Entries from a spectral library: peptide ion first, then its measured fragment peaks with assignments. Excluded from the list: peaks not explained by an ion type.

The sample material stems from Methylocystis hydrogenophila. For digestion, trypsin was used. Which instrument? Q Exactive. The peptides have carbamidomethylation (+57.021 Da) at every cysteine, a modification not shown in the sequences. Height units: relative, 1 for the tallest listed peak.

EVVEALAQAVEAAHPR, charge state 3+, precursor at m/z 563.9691
<pre>
201.123 | 1.00 a2
229.118 | 0.76 b2
680.347 | 0.70 y6
850.452 | 0.69 y8
779.415 | 0.54 y7
272.172 | 0.41 y2
978.513 | 0.34 y9
551.305 | 0.34 y5
1049.549 | 0.31 y10
300.155 | 0.30 internal VEA
525.278 | 0.23 y10++
310.176 | 0.22 b3-H2O
409.231 | 0.22 y3
617.338 | 0.20 y12++
200.103 | 0.19 internal AQ
480.268 | 0.18 y4
481.249 | 0.18 y9-NH3++
185.129 | 0.15 internal AL
681.860 | 0.14 y13++
201.087 | 0.13 internal EA
439.217 | 0.13 b4-H2O
480.754 | 0.13 y9-H2O++
211.108 | 0.13 b2-H2O
581.820 | 0.12 y11++
157.134 | 0.11 internal AL-CO
271.140 | 0.11 internal AQA
314.170 | 0.11 internal EAL
489.760 | 0.10 y9++
425.730 | 0.09 y8++
296.161 | 0.09 internal EAL-H2O
510.255 | 0.09 b5-H2O
183.077 | 0.08 internal EA-H2O
731.396 | 0.08 y14++
313.187 | 0.08 internal LAQ
961.486 | 0.07 y9-NH3
</pre>
How sure: almost certain, 99%

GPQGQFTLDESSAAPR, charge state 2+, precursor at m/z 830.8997
<pre>
1193.580 | 1.00 y11
1046.511 | 0.84 y10
1378.661 | 0.79 y13
945.463 | 0.47 y9
272.172 | 0.33 y2
717.353 | 0.32 y7
127.087 | 0.25 a2
588.310 | 0.24 y6
283.140 | 0.21 b3
1321.643 | 0.21 y12
155.082 | 0.21 b2
451.194 | 0.19 b5-NH3
340.161 | 0.19 b4
468.221 | 0.18 b5
822.388 | 0.18 precursor-NH3++
343.209 | 0.17 y3
226.119 | 0.16 internal PQ
1506.725 | 0.15 y14
802.389 | 0.13 y15++
821.895 | 0.12 precursor-H2O++
598.261 | 0.11 b6-NH3
1489.694 | 0.10 y14-NH3
255.145 | 0.10 a3
265.129 | 0.09 b3-H2O
501.276 | 0.09 y5
1361.636 | 0.09 y13-NH3
615.287 | 0.08 b6
414.246 | 0.08 y4
1304.617 | 0.08 y12-NH3
411.198 | 0.07 internal PQGQ
175.119 | 0.07 y1
1175.573 | 0.06 y11-H2O
</pre>
How sure: almost certain, 99%

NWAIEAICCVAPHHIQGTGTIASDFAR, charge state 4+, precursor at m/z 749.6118
<pre>
273.134 | 1.00 a2
301.130 | 0.65 b2
666.320 | 0.65 y6
854.431 | 0.56 y16++
1099.518 | 0.53 y20++
372.167 | 0.50 b3
1020.000 | 0.38 y19++ 13C
890.447 | 0.37 y17++ 13C
595.284 | 0.36 y5
314.172 | 0.30 internal AIE
889.953 | 0.28 y17++
1019.497 | 0.28 y19++
1156.556 | 0.27 b21-H2O++
393.224 | 0.26 y3
385.208 | 0.26 internal AIEA
1192.079 | 0.22 b22-H2O++
284.102 | 0.21 b2-NH3
806.406 | 0.20 y15++ 13C
779.404 | 0.20 y7
1095.547 | 0.20 y11
1223.601 | 0.19 y12
805.906 | 0.18 y15++
939.485 | 0.17 y18++
937.475 | 0.15 y9
737.375 | 0.14 y14++
1156.064 | 0.14 y21++
1091.006 | 0.14 y20-NH3++
</pre>
How sure: almost certain, 99%